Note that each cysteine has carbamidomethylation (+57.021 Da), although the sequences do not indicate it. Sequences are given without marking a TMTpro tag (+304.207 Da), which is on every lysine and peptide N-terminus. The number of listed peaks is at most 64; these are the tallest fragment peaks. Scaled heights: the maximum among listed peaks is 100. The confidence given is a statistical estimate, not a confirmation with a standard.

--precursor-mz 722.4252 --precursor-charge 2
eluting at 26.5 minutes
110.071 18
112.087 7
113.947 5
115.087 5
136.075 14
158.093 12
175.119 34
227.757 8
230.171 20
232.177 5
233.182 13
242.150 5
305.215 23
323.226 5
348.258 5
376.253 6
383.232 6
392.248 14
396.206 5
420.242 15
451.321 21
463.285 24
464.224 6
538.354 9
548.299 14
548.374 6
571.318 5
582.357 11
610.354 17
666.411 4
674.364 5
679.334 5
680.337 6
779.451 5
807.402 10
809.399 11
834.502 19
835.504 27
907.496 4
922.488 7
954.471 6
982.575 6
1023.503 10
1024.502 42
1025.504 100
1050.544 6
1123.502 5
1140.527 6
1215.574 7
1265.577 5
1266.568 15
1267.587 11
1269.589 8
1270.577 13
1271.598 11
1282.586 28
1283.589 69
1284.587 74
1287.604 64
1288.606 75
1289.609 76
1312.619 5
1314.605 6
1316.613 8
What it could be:
  SAFPAQSK [90%]
Calculated mass: 1442.8379 Da
Share of listed intensity explained: 13%
Bonds covered: 6 of 7
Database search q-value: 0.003
Precursor neutral mass: 1442.836 Da
Residues whose order the peaks leave open: P4-A5
Fragment annotation:
110.071 18 = ?
112.087 7 = ?
113.947 5 = ?
115.087 5 = ?
136.075 14 = ?
158.093 12 = ?
175.119 34 = ?
227.757 8 = ?
230.171 20 = ?
232.177 5 = ?
233.182 13 = ?
242.150 5 = ?
305.215 23 = tag ion
323.226 5 = ?
348.258 5 = ?
376.253 6 = ?
383.232 6 = ?
392.248 14 = b1
396.206 5 = ?
420.242 15 = ?
451.321 21 = y1
463.285 24 = b2
464.224 6 = ?
538.354 9 = y2
548.299 14 = ?
548.374 6 = ?
571.318 5 = ?
582.357 11 = a3
610.354 17 = b3
666.411 4 = y3
674.364 5 = ?
679.334 5 = ?
680.337 6 = ?
779.451 5 = ?
807.402 10 = ?
809.399 11 = ?
834.502 19 = y5
835.504 27 = ?
907.496 4 = ?
922.488 7 = ?
954.471 6 = ?
982.575 6 = ?
1023.503 10 = ?
1024.502 42 = ?
1025.504 100 = ?
1050.544 6 = ?
1123.502 5 = ?
1140.527 6 = ?
1215.574 7 = ?
1265.577 5 = ?
1266.568 15 = ?
1267.587 11 = ?
1269.589 8 = ?
1270.577 13 = ?
1271.598 11 = ?
1282.586 28 = ?
1283.589 69 = ?
1284.587 74 = ?
1287.604 64 = ?
1288.606 75 = ?
1289.609 76 = ?
1312.619 5 = ?
1314.605 6 = ?
1316.613 8 = ?

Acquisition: In terms of species, the sample is from Homo sapiens. Sample details: material: cells. The peptides result from digestion with trypsin. Fragment ions were generated by HCD.